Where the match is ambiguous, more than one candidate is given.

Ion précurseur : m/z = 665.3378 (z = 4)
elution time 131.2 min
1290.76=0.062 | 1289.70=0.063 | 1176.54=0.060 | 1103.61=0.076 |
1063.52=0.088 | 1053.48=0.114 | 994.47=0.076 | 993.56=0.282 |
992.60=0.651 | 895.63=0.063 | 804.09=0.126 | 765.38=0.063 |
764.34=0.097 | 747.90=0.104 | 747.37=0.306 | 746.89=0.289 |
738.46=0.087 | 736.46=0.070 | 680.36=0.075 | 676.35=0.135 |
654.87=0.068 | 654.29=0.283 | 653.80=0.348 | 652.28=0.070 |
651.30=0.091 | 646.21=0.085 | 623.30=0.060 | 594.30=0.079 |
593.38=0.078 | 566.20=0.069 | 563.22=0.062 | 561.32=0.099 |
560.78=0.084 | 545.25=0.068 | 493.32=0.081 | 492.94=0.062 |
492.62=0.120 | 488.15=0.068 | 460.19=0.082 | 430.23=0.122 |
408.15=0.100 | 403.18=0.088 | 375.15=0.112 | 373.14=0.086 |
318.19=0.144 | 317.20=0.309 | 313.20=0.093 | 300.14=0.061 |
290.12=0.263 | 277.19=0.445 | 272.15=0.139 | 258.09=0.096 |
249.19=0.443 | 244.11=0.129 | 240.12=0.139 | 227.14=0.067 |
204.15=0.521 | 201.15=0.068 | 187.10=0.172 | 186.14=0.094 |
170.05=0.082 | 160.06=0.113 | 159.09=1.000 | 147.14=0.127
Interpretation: YLMWGLSSDLWGEKPNTSYIIGK (almost certain, 99%)
Elemental formula: C124H184N28O35S | Monoisotopic mass: 2657.3200 Da | Precursor mass error: +0.8 ppm | Intensity explained: 62% | Bond coverage: 16 of 22 | Taxon: Mus musculus | Observed mass: 2657.322 Da | Order taken from the database: Y1-L2, S7-D9, G12-E13, P15-T17
Peak annotations: 147.14 y1, 159.09 imm. W, 186.14 y2-H2O, 187.10 y2-NH3, 204.15 y2, 249.19 a2, 277.19 b2, 300.14 y3-NH3, 317.20 y3, 408.15 b3, 430.23 y4, 561.32 y10(2+), 566.20 a4, 593.38 y5, 594.30 b4, 623.30 a5, 651.30 b5, 653.80 y12(2+), 680.36 y6, 736.46 a6, 747.37 y13(2+), 764.34 b6, 765.38 b6 13C, 992.60 y9, 993.56 y9 13C, 1053.48 b9, 1103.61 y10-NH3, 1289.70 y12-NH3, 1290.76 y12-NH3 13C

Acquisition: organism=Mus musculus. Peptides were generated by digestion with trypsin. Expect fragment mass errors of up to 0.5 m/z.